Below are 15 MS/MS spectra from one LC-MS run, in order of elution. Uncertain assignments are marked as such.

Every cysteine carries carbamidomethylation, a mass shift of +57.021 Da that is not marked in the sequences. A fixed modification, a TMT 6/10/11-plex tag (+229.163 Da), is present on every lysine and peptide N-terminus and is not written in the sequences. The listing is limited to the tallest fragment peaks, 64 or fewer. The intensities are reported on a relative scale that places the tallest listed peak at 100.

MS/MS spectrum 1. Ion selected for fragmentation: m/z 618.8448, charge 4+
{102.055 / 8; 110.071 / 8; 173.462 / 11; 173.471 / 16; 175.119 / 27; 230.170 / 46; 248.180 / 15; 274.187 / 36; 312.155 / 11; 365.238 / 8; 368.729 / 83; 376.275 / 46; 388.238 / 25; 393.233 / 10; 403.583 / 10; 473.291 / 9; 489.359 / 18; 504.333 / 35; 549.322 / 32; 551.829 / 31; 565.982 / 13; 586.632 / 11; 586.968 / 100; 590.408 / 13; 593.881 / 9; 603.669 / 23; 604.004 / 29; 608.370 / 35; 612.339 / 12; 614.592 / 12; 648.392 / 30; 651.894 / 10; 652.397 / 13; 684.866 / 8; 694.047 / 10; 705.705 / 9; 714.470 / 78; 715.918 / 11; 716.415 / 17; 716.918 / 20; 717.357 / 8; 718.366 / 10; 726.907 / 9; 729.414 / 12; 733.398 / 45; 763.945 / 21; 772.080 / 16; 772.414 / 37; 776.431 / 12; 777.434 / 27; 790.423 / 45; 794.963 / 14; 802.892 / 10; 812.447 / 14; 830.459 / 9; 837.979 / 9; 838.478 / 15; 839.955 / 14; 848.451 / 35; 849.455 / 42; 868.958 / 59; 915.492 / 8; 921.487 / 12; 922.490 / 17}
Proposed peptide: YVGVESGVEDKDPLQK with a sodium ion in place of a proton (+21.982 Da); the site is not settled, very likely, 90%
Organism: Chaetomium thermophilum
Matched peaks:
102.055  immonium E
230.170  intact tag
365.238  a1
376.275  y1
393.233  b1
504.333  y2
549.322  b3
565.982  y11^3
593.881  y6^2
614.592  p-NH3^4
648.392  b4
694.047  y15^3
714.470  y4
726.907  y8^2
777.434  b5
839.955  y11-NH3^2
921.487  b7

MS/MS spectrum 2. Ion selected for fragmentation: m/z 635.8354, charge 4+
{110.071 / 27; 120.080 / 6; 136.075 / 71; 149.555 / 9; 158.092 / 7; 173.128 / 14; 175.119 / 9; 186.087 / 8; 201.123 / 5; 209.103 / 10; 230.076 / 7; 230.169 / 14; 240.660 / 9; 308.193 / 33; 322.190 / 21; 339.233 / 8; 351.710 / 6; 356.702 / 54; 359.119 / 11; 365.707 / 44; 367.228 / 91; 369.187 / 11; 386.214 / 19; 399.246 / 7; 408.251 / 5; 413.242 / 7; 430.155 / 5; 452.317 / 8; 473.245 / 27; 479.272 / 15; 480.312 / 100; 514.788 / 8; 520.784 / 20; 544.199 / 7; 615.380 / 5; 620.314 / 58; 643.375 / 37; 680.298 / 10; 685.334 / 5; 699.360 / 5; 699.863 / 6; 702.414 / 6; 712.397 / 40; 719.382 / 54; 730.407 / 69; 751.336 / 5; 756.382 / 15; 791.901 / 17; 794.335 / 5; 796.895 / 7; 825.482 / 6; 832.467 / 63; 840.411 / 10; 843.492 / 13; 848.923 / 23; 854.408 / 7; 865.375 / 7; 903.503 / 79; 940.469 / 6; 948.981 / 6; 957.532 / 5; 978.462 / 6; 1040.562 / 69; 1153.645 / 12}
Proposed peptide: HLYSLNANDEIHALVFSPNR at M+1, near certain, 99%
Modified residues: only the fixed ones
Matched intensity: 92%
Organism: Chaetomium thermophilum
Matched peaks:
110.071  immonium H
120.080  immonium F
136.075  immonium Y
158.092  y1-NH3
173.128  int SL-CO
175.119  y1
186.087  int NA
201.123  int SL
209.103  int HA
230.076  int ND
230.169  intact tag
240.660  b2^2
322.190  b3^2
339.233  a1
356.702  b4-H2O^2
359.119  int NDE
365.707  b4^2
367.228  b1
369.187  y3-NH3
386.214  y3
413.242  b5-H2O^2
430.155  int ANDE
452.317  a2
473.245  y4
479.272  b6^2
480.312  b2
514.788  b7^2
520.784  y9^2
615.380  a3
620.314  y5
643.375  b3
685.334  b10-NH3^2
699.360  y12^2
699.863  y12^2 iso1
702.414  a4
712.397  b4-H2O
719.382  y6
730.407  b4
756.382  y13^2
791.901  y14^2
825.482  b5-H2O
832.467  y7
840.411  y15-NH3^2
843.492  b5
848.923  y15^2
903.503  y8
940.469  y17-NH3^2
948.981  y17^2
957.532  b6
1040.562  y9
1153.645  y10

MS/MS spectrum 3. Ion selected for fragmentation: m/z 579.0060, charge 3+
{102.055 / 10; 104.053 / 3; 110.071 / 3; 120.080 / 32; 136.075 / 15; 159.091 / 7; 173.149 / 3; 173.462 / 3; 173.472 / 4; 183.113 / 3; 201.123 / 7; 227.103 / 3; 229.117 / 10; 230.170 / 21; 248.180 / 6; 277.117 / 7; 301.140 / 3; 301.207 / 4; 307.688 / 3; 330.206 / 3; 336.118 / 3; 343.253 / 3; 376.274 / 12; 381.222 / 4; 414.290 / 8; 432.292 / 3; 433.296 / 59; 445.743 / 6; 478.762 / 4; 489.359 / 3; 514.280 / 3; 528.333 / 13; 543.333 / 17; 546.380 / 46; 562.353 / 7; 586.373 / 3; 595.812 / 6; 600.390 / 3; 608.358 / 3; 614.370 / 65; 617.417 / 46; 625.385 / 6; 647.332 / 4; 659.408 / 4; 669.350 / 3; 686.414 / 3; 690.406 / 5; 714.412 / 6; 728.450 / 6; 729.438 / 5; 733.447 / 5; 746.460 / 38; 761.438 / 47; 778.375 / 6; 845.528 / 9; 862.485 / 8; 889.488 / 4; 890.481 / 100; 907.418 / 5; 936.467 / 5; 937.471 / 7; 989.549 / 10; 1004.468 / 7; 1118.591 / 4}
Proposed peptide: none found

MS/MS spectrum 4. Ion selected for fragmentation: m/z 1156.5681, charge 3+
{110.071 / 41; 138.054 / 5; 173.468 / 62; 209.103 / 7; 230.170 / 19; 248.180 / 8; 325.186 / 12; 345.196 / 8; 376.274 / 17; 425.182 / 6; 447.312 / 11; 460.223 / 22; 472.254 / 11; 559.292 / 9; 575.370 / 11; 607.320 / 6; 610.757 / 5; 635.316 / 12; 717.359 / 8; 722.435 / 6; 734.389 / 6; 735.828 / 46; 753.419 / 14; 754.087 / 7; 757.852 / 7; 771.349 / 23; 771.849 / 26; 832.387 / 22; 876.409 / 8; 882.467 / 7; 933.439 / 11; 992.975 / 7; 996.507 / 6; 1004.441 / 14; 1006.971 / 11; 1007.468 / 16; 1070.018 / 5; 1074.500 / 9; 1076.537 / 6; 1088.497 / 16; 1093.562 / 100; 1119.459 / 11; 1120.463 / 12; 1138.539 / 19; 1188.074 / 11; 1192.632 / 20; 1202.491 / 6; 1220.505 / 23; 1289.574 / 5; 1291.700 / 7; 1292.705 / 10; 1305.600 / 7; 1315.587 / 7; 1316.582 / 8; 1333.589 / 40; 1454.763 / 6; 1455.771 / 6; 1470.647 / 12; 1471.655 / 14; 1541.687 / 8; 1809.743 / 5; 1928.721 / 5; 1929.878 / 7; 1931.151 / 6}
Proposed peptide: DDVGTDGDDTIHAPINFYVVPNCFQAK at M+1, near certain, 99%
Modified residues: only the fixed ones
Matched intensity: 79%
Organism: Chaetomium thermophilum
Matched peaks:
110.071  immonium H
209.103  int HA
230.170  intact tag
325.186  int PIN
345.196  b1
376.274  y1
425.182  int NFY
447.312  y2
460.223  b2
472.254  int PINF
559.292  b3
575.370  y3
635.316  int PINFY
717.359  b5
722.435  y4
734.389  int PINFYV
735.828  b12^2
771.349  b13^2
771.849  b13^2 iso1
832.387  b6
876.409  b15^2
882.467  y5
933.439  b16^2
996.507  y6
1004.441  b8
1006.971  b17^2
1007.468  b17^2 iso1
1076.537  y7-NH3
1088.497  b18^2
1093.562  y7
1119.459  b9
1120.463  b9 iso1
1192.632  y8
1202.491  b10-H2O
1220.505  b10
1291.700  y9
1292.705  y9 iso1
1305.600  a11
1315.587  b11-H2O
1316.582  b11-H2O iso1
1333.589  b11
1454.763  y10
1455.771  y10 iso1
1470.647  b12
1471.655  b12 iso1
1541.687  b13

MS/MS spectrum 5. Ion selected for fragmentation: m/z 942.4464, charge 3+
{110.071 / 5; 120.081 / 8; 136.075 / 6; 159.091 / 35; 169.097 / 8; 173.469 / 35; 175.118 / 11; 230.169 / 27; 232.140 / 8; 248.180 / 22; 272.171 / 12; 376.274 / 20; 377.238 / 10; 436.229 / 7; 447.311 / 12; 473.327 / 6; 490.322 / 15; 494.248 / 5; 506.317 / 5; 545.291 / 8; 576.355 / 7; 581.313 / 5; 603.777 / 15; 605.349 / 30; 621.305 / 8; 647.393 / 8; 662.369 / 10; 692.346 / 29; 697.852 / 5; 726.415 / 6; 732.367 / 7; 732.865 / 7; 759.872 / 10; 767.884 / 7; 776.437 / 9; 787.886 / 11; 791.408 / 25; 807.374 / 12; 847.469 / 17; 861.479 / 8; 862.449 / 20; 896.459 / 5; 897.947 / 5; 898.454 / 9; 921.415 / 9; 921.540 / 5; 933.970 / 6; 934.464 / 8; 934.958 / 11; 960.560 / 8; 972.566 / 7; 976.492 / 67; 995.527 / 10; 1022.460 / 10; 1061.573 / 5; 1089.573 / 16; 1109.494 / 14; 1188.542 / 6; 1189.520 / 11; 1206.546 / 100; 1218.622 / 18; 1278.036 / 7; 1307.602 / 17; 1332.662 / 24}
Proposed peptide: FIN(+0.98)GEANIENWTPSTNDANAGFGR, near certain, 99%
Modified residues: deamidation on N3
Matched intensity: 63%
Organism: Chaetomium thermophilum
Matched peaks:
120.081  immonium F
159.091  immonium W
175.118  y1
230.169  intact tag
232.140  y2
377.238  b1
436.229  y4
490.322  b2
603.777  y12^2
605.349  b3
621.305  y6
662.369  b4
692.346  y7
791.408  b5
807.374  y8
862.449  b6
921.415  y9
976.492  b7
1022.460  y10
1089.573  b8
1109.494  y11
1188.542  y12-H2O
1189.520  y12-NH3
1206.546  y12
1218.622  b9
1307.602  y13
1332.662  b10

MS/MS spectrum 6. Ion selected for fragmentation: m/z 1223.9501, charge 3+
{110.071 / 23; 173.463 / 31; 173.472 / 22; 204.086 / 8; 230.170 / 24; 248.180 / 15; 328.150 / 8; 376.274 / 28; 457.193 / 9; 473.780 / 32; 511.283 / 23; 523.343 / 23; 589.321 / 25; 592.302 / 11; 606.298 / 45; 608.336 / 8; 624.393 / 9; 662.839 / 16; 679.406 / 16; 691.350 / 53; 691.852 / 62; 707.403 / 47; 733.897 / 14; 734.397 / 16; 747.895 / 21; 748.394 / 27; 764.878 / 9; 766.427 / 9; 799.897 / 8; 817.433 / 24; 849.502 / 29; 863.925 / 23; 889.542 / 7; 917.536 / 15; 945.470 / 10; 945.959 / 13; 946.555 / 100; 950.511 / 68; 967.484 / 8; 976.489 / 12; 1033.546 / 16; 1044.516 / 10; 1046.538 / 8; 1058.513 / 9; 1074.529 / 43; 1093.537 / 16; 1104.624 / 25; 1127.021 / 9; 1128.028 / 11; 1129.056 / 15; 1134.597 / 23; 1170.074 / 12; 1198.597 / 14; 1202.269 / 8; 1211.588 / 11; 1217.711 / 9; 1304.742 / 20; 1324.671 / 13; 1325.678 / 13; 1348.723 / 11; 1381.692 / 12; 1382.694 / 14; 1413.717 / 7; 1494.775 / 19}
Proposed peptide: LMDIDQEHLGIPETEYAATITM(+15.99)PSNEFK at M+2, very likely, 90%
Modified residues: oxidation on M22
Matched intensity: 52%
Organism: Chaetomium thermophilum
Matched peaks:
110.071  immonium H
230.170  intact tag
328.150  int PET
376.274  y1
457.193  int PETE
523.343  y2
589.321  b3
606.298  b8^2
662.839  b9^2
691.350  b10^2
691.852  b10^2 iso1
747.895  b11^2
748.394  b11^2 iso1
766.427  y4
817.433  b5
950.511  y6
1033.546  y7-CH4SO
1046.538  a7
1074.529  b7
1134.597  y8-CH4SO
1170.074  b19-H2O^2
1198.597  y8
1211.588  b8
1324.671  b9
1325.678  b9 iso1
1348.723  y10-CH4SO
1381.692  b10
1382.694  b10 iso1
1494.775  b11

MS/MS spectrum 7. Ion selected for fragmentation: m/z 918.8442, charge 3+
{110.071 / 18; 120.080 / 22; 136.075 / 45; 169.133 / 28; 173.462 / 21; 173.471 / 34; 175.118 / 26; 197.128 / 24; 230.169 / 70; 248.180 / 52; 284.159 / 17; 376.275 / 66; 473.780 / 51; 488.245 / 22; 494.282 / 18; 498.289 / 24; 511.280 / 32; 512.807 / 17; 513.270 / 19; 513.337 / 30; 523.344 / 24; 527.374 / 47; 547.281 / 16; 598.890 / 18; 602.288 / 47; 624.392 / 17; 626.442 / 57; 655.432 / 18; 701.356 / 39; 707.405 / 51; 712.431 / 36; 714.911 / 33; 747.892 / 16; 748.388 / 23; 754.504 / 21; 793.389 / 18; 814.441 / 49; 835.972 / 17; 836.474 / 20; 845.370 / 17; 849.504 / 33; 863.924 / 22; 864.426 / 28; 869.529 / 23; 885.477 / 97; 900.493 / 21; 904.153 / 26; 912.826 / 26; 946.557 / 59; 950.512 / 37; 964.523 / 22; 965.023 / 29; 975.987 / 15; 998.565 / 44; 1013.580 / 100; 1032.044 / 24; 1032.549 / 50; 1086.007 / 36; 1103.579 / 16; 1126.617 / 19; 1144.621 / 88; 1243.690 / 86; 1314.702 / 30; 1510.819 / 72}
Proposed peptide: ALLVQDSGMVPVSTQIAIVNPESR at M+1, near certain, 99%
Modified residues: only the fixed ones
Matched intensity: 46%
Organism: Chaetomium thermophilum
Matched peaks:
169.133  int VP-CO
175.118  y1
197.128  int VP
230.169  intact tag
284.159  int PVS
488.245  y4
527.374  b3
602.288  y5
626.442  b4
701.356  y6
754.504  b5
814.441  y7
869.529  b6
885.477  y8
912.826  p-NH3^3
998.565  y9
1013.580  b8
1126.617  y10
1144.621  b9
1243.690  b10
1314.702  y12
1510.819  y14

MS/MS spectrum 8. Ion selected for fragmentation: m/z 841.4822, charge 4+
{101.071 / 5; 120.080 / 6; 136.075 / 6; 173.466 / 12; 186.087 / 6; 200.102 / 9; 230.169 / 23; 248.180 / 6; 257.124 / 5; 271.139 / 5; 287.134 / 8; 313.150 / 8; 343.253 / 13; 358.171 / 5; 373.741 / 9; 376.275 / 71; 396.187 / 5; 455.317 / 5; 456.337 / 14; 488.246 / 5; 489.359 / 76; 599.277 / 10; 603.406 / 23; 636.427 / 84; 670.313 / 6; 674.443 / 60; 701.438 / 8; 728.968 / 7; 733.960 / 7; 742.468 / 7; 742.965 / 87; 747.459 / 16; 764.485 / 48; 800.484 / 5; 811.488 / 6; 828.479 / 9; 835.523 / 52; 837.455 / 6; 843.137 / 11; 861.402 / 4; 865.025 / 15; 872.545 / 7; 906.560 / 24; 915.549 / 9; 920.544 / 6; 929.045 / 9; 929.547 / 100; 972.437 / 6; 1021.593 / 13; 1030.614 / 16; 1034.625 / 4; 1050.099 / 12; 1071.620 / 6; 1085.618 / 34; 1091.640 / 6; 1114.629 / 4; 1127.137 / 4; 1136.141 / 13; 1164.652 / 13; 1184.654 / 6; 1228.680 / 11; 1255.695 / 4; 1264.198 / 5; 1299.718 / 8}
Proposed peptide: LIFAPTGTPKPFEPSGATGQAAQFLK at M+1, near certain, 99%
Modified residues: only the fixed ones
Matched intensity: 78%
Organism: Chaetomium thermophilum
Matched peaks:
101.071  immonium Q
120.080  immonium F
186.087  int GQ
200.102  int QA
230.169  intact tag
257.124  int GQA
271.139  int QAA
287.134  int TGQ
313.150  int PSGA
343.253  b1
358.171  int ATGQ
376.275  y1
455.317  int PK
456.337  b2
489.359  y2
603.406  b3
636.427  y3
674.443  b4
733.960  b10-H2O^2
742.965  b10^2
747.459  y4-NH3
764.485  y4
811.488  int PTGTPK
828.479  int PKPFE
835.523  y5
865.025  b12^2
872.545  b6
906.560  y6
920.544  b13-H2O^2
1021.593  b15^2
1030.614  b8
1034.625  y7
1050.099  b16^2
1085.618  b17^2
1091.640  y8
1127.137  b18-H2O^2
1136.141  b18^2
1164.652  b19^2
1228.680  b20^2
1255.695  b21-NH3^2
1264.198  b21^2
1299.718  b22^2

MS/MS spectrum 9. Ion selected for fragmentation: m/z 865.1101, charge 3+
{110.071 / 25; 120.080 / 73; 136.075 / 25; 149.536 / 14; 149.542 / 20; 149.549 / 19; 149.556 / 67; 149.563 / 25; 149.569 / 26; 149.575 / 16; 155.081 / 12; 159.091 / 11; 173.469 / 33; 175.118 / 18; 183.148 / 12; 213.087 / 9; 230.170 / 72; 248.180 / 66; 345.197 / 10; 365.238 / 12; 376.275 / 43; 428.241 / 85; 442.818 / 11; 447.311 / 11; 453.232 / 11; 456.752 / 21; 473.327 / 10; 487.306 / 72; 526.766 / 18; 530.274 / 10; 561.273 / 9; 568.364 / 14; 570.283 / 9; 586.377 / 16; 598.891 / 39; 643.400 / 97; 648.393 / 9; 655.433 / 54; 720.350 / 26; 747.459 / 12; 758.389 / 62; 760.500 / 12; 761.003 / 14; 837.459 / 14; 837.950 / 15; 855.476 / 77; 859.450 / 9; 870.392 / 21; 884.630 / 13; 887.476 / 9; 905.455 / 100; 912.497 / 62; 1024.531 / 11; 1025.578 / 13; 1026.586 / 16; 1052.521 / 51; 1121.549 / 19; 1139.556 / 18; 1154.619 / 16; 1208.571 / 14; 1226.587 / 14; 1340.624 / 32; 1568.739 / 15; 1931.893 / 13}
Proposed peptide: DQGIDFFSSNVELGPN(-17.03)GVEK, likely, 70%
Matched peaks:
120.080  immonium F
155.081  int GP
230.170  intact tag
345.197  b1
376.275  y1
428.241  y6^2
456.752  y7^2
487.306  y2-H2O
530.274  b3
586.377  y3-H2O
643.400  y4-H2O
758.389  b5
837.459  y6-H2O
855.476  y6
905.455  b6
912.497  y7
1024.531  a7
1025.578  y8
1026.586  y8 iso1
1052.521  b7
1121.549  b8-H2O
1139.556  b8
1154.619  y9
1208.571  b9-H2O
1226.587  b9
1340.624  b10
1568.739  b12

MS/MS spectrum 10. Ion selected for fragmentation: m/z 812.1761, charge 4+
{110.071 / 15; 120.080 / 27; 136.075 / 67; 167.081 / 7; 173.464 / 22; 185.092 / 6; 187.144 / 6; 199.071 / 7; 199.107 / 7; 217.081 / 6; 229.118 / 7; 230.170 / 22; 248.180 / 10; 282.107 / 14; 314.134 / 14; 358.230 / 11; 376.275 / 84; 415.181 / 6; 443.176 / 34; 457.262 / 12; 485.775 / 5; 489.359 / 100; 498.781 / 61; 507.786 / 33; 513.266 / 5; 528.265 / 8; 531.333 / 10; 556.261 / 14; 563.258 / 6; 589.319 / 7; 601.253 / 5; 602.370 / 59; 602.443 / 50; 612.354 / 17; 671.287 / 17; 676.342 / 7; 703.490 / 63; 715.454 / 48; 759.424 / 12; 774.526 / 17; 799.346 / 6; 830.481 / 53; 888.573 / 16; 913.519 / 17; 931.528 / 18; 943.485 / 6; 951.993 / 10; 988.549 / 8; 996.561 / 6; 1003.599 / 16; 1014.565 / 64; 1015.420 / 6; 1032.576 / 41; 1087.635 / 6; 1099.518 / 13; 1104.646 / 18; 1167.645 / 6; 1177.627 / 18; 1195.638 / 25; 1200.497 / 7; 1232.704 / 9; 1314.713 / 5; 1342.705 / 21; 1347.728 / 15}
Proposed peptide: LTSAIDTTYFPTDEIDQTDNATLLK at M+1, near certain, 99%
Modified residues: only the fixed ones
Matched intensity: 75%
Organism: Chaetomium thermophilum
Matched peaks:
120.080  immonium F
136.075  immonium Y
199.071  int DT-H2O
199.107  int PT
217.081  int DT
229.118  int ID
230.170  intact tag
314.134  int PTD
376.275  y1
443.176  int PTDE
489.359  y2
531.333  b3
556.261  int PTDEI
602.370  b4
602.443  y3
671.287  int PTDEID
703.490  y4
715.454  b5
774.526  y5
830.481  b6
888.573  y6
913.519  b7-H2O
931.528  b7
943.485  y15-NH3^2
951.993  y15^2
1003.599  y7
1014.565  b8-H2O
1032.576  b8
1104.646  y8
1167.645  a9
1177.627  b9-H2O
1195.638  b9
1232.704  y9
1314.713  a10
1342.705  b10
1347.728  y10

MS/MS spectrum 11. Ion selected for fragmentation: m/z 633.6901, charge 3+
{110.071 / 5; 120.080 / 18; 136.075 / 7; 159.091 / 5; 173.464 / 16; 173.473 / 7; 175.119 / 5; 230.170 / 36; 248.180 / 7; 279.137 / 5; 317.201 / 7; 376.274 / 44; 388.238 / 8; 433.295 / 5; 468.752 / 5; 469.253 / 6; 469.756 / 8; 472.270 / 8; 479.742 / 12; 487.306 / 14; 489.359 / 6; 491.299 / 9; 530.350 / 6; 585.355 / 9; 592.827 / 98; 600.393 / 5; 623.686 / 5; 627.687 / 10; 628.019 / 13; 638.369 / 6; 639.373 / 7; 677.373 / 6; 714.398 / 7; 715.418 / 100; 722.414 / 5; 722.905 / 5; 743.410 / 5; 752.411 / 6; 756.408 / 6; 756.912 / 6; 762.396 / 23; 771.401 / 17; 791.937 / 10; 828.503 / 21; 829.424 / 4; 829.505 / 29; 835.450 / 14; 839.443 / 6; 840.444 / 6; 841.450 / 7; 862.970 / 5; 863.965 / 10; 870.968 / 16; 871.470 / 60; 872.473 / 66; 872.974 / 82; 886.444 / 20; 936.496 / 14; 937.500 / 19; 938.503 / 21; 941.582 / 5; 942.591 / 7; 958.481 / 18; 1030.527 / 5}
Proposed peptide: no confident match

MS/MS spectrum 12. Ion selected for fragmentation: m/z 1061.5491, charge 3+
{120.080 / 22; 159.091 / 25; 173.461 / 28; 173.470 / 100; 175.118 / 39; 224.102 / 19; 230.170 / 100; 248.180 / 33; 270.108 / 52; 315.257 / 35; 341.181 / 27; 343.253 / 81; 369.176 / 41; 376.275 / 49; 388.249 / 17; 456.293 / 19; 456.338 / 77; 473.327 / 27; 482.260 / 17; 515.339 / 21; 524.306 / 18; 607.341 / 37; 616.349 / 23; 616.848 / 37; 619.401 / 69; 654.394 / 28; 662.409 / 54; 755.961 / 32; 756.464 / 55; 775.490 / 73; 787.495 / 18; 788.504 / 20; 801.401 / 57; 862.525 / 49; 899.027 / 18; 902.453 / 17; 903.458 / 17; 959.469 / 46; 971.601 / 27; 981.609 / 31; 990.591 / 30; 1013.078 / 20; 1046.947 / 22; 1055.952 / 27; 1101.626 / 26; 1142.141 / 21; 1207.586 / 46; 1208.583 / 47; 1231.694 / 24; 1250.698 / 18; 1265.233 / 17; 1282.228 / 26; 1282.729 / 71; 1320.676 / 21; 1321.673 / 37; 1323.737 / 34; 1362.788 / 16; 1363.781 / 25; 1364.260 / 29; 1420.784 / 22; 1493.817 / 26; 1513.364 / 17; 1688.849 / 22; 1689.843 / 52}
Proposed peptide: TIAFLSQGTTLMPGDVIFTGTPQGVGMGR at M+1, very likely, 90%
Modified residues: only the fixed ones
Matched intensity: 42%
Organism: Chaetomium thermophilum
Matched peaks:
120.080  immonium F
175.118  y1
230.170  intact tag
270.108  int PGD
369.176  int PGDV
482.260  int PGDVI
515.339  b3
662.409  b4
775.490  b5
801.401  y8
862.525  b6
902.453  y9
903.458  y9 iso1
959.469  y10
990.591  b7
1207.586  y12
1208.583  y12 iso1
1231.694  b10-H2O
1320.676  y13
1321.673  y13 iso1
1362.788  b11
1363.781  b11 iso1
1493.817  b12
1688.849  y17
1689.843  y17 iso1

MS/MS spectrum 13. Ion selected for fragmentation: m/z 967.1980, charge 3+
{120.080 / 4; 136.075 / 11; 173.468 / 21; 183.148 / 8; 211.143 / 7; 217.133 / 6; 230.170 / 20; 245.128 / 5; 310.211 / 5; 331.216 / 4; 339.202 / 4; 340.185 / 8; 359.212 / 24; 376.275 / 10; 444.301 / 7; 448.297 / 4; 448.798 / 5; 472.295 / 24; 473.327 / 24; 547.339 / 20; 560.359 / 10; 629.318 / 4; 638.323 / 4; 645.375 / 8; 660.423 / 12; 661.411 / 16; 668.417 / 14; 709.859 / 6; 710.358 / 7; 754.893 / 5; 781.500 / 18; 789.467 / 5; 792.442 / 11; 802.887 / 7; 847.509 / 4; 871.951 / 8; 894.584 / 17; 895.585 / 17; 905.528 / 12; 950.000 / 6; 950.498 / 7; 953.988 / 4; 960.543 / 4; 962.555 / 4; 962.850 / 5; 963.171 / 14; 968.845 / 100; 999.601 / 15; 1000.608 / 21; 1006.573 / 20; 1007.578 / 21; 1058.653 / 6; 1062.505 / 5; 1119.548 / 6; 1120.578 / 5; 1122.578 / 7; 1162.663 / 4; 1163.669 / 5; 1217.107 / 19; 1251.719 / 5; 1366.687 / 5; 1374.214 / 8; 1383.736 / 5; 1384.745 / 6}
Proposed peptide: SLSQFLTPFM(+15.99)PLEYPLQTSPK at M+1, near certain, 99%
Modified residues: oxidation on M10
Matched intensity: 32%
Organism: Chaetomium thermophilum
Matched peaks:
120.080  immonium F
136.075  immonium Y
230.170  intact tag
339.202  int PLQ
340.185  int PLE
376.275  y1
473.327  y2
560.359  y3
645.375  b4
661.411  y4
789.467  y5
792.442  b5
905.528  b6
999.601  y7
1000.608  y7 iso1
1006.573  b7
1007.578  b7 iso1
1162.663  y8
1163.669  y8 iso1

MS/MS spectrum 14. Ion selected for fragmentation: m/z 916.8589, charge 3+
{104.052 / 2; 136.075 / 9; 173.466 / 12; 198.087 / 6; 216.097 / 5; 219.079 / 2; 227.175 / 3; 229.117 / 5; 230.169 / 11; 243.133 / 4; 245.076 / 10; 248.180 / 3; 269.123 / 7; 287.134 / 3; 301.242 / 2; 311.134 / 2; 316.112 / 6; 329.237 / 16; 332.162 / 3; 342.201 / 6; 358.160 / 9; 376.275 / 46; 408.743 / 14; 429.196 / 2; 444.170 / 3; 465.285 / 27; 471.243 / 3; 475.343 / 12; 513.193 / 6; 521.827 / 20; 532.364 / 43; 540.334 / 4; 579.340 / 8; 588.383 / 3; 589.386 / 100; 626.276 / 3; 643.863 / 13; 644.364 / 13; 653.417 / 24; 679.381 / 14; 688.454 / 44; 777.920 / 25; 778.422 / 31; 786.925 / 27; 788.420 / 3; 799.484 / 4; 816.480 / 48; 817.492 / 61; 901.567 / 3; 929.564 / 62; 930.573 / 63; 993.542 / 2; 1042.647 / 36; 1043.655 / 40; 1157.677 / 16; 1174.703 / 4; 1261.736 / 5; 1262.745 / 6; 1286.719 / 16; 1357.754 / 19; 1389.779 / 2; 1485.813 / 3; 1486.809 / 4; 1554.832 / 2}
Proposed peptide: VPNLYIIDEAQSMLLEVGGVK at M+2, very likely, 90%
Modified residues: only the fixed ones
Matched intensity: 81%
Organism: Chaetomium thermophilum
Matched peaks:
104.052  immonium M
136.075  immonium Y
198.087  int QS-H2O
216.097  int QS
219.079  int SM
227.175  int II
229.117  int ID
230.169  intact tag
243.133  int LE
245.076  int DE
269.123  int AQS-H2O
287.134  int AQS
301.242  a1
316.112  int DEA
329.237  b1
332.162  int SML
342.201  int IID
358.160  int IDE
376.275  y1
429.196  int IDEA
444.170  int DEAQ
471.243  int IIDE
475.343  y2
532.364  y3
540.334  b3
579.340  y9-NH3^2
589.386  y4
653.417  b4
688.454  y5
786.925  y13-NH3^2
799.484  y6-H2O
816.480  b5
817.492  y6
901.567  a6
929.564  b6
930.573  y7
1042.647  b7
1043.655  y8
1157.677  b8
1174.703  y9
1261.736  y10
1262.745  y10 iso1
1286.719  b9
1357.754  b10
1485.813  b11
1486.809  b11 iso1
1554.832  b12-H2O

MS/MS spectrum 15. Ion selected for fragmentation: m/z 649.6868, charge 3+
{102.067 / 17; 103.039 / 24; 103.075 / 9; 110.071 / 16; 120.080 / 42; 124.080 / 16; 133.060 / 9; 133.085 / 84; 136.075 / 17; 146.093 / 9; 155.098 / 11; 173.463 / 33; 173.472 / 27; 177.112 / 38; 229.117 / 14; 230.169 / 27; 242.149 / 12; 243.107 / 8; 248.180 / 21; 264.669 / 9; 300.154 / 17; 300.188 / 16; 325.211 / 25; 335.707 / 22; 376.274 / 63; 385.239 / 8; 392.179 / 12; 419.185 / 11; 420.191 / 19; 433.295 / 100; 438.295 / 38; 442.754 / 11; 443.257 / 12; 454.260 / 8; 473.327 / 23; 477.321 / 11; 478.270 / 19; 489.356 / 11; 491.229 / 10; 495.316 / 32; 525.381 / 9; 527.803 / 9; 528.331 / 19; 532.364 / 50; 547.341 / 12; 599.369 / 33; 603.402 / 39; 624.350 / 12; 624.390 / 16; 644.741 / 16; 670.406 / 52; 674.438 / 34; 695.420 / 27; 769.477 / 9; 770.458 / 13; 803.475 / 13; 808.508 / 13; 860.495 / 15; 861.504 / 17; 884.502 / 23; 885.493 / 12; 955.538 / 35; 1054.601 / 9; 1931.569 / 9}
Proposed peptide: GIQAAVDAVVEYLQQN, very likely, 90%
Modified residues: only the fixed ones
Matched intensity: 17%
Organism: Chaetomium thermophilum
Matched peaks:
133.060  y1
136.075  immonium Y
230.169  intact tag
243.107  y2-H2O
528.331  b3
599.369  b4
670.406  b5
769.477  b6
884.502  b7
955.538  b8
1054.601  b9

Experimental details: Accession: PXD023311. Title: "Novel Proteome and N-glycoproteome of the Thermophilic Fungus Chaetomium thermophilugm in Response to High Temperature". This one is from Thermochaetoides thermophila. Conditions of this sample: strain: CGMCC 3.17990; material: mycelium; medium: CCM medium; time: 3 days growth; temperature: 30, 50 and 55 °C mixed in one TMT set; fraction: 13. The peptides come from proteins digested with trypsin. MS/MS on Q Exactive Plus, fragmentation by HCD.